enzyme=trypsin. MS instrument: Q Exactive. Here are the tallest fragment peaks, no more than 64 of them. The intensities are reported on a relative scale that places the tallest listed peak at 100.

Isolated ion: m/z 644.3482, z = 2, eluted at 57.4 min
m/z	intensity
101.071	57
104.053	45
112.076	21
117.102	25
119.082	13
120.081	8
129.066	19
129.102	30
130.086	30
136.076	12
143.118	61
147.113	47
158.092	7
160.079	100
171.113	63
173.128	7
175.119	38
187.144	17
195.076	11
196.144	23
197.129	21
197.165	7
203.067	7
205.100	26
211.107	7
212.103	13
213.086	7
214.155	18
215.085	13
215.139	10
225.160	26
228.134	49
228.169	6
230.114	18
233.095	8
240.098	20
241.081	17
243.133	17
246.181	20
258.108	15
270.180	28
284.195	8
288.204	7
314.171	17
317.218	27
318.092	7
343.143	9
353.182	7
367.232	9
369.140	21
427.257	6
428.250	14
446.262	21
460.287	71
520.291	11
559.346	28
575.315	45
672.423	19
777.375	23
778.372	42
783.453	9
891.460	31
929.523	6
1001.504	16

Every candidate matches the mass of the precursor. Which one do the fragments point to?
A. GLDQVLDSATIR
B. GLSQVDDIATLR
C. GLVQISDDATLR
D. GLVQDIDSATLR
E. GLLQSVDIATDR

Choice C, GLVQISDDATLR. The matched b and y ions number 4 for A, 4 for B, 7 for C, 5 for D and 4 for E.

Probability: 99%
Labelled peaks: 101.071 [imm(Q)] | 143.118 [a2] | 158.092 [y1-NH3] | 171.113 [b2] | 175.119 [y1] | 270.180 [b3] | 288.204 [y2] | 318.092 [int(SDD)] | 428.250 [int(VQIS)] | 460.287 [y4] | 575.315 [y5] | 777.375 [y7]